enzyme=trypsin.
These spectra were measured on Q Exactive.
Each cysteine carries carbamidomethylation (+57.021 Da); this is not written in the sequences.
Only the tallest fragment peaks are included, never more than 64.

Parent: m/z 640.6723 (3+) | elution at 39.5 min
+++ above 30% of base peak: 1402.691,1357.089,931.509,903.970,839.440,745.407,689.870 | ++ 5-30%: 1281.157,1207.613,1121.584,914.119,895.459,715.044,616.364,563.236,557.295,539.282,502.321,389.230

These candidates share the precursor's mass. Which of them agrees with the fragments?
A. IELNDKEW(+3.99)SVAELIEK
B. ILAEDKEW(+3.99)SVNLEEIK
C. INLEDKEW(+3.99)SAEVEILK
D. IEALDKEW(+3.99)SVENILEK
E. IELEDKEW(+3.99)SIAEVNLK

D
The b and y ion matches total 4 for A, 5 for B, 3 for C, 8 for D and 2 for E.

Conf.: 0.90
Peaks accounted for: 502.32 is y4, 616.36 is y5, 689.87 is y11++, 745.41 is y6, 839.44 is y14++, 895.46 is y15-NH3++, 903.97 is y15++, 931.51 is y8, 1121.58 is y9